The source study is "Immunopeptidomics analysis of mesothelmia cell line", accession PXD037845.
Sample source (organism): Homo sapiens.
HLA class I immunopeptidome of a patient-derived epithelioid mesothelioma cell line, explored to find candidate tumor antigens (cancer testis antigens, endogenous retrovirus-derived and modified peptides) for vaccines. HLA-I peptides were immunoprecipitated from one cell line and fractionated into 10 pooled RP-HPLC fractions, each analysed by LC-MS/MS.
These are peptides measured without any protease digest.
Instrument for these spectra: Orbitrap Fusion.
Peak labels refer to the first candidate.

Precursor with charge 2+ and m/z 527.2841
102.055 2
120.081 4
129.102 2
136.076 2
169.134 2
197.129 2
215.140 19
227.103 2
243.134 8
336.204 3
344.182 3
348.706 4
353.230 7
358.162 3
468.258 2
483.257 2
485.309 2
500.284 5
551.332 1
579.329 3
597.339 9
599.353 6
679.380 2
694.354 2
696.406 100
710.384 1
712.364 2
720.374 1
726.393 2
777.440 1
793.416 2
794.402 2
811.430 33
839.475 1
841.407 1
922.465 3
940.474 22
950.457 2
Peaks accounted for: 344.182 is y3 +PEV, 500.284 is y4 +R, 599.353 is y5 +V, 696.406 is y6 +P, 348.706 is y6 2+, 811.430 is y7 +D, 940.474 is y8 +E, 243.134 is b2 +IE, 358.162 is b3 +D, 710.384 is b6 +PVR, 483.257 is y4-NH3, 679.380 is y6-NH3, 793.416 is y7-H2O, 794.402 is y7-NH3, 922.465 is y8-H2O, 215.140 is a2, 169.134 is internal-PV-CO, 197.129 is internal-PV, 227.103 is internal-PE, 353.230 is internal-PVR, 468.258 is internal-DPVR, 579.329 is internal-PVRPE, 102.055 is immonium E
Peptide: IEDPVRPEV
Certainty: 99%
Error: +3.2 ppm | Bonds covered: 6 of 8 | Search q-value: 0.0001